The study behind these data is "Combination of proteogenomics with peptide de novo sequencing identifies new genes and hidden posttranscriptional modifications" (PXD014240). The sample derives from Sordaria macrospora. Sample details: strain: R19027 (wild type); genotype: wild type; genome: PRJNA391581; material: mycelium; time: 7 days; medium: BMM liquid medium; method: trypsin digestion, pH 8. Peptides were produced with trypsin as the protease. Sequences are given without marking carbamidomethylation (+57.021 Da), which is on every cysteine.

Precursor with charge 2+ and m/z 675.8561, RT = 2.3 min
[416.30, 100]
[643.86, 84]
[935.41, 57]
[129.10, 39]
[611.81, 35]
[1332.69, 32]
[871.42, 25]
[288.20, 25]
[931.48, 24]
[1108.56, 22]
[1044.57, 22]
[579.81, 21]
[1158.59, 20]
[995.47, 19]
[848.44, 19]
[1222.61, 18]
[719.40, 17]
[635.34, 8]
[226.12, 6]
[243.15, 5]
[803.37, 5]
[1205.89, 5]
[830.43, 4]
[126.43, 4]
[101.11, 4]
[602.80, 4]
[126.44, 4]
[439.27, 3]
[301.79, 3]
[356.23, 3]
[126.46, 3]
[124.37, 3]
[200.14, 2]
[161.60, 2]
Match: KNLM(+15.99)ETSDIRK [almost certain]
PTMs: oxidation on M4
Formula: C55H99N17O20S
Share of listed intensity explained: 79%
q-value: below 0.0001
Species: Sordaria macrospora
Order not shown by the fragments: T6-D8, I9-R10
Explained peaks:
101.11	a1
129.10	y1-H2O
226.12	b2-NH3
243.15	b2
356.23	b3
416.30	y3
439.27	b4-CH4SO
579.81	y10-CH4SO++
602.80	b10++
611.81	y10++
643.86	precursor-CH4SO++
719.40	y6
803.37	b7-NH3
830.43	y7-H2O
848.44	y7
931.48	y8-CH4SO
935.41	b8
995.47	y8
1044.57	y9-CH4SO
1108.56	y9
1222.61	y10